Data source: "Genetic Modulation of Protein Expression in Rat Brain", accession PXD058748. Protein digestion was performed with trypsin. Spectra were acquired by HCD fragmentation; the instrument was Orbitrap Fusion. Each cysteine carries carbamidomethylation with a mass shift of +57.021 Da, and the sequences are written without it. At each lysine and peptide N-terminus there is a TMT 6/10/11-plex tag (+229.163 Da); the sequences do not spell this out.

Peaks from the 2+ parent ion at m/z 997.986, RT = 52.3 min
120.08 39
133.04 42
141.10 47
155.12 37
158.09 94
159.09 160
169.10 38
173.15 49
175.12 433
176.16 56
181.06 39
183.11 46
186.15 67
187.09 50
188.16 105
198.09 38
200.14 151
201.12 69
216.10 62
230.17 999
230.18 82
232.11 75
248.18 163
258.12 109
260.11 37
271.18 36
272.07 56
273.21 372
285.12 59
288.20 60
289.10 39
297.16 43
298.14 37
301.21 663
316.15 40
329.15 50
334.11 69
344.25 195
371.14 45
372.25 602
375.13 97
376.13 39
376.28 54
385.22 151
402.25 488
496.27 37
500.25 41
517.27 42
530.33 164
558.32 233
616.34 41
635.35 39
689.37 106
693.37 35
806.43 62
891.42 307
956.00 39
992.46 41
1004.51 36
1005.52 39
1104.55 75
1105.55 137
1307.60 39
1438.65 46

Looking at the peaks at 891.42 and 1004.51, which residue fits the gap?
Subtraction gives 113.09, which matches the residue mass of leucine or isoleucine (L/I) (113.08).

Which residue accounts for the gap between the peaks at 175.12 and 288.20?
They sit 113.08 apart, and that matches leucine or isoleucine (L/I) (residue mass 113.08).

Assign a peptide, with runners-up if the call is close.
AAWMSDISQCVDNIR
Certainty: confident, 99%

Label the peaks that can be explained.
* 133.04 = C(cam) immonium
* 158.09 = y1-NH3+
* 159.09 = W immonium
* 175.12 = y1+
* 183.11 = internal-IS-H2O
* 198.09 = internal-SQ-H2O
* 201.12 = internal-IS
* 216.10 = internal-SQ
* 230.17 = tag ion
* 232.11 = internal-CV-CO
* 258.12 = internal-AW
* 260.11 = internal-CV
* 271.18 = y2-NH3+
* 273.21 = a1+
* 288.20 = y2+
* 289.10 = internal-QC
* 298.14 = internal-SDI-H2O
* 301.21 = b1+
* 316.15 = internal-SDI
* 329.15 = internal-VDN
* 334.11 = internal-MSD
* 344.25 = a2+
* 372.25 = b2+
* 375.13 = internal-CVD
* 376.13 = internal-SQC
* 385.22 = y3-NH3+
* 402.25 = y3+
* 500.25 = y4-NH3+
* 517.27 = y4+
* 530.33 = a3+
* 558.32 = b3+
* 616.34 = y5+
* 689.37 = b4+
* 891.42 = b6+
* 1004.51 = b7+
* 1005.52 = b7+ iso1
* 1104.55 = y9+

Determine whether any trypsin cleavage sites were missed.
No missed cleavages.

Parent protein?
Ras-specific guanine nucleotide-releasing factor 2 (Rasgrf2, Q99JE4), residues 577 to 591 (other genes whose proteins hold it: 1).

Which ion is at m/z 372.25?
The ion at m/z 372.25 is b2+, corresponding to the first 2 residues (AA), charge 1+.

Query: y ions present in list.
y1, y2, y3, y4, y5 and y9.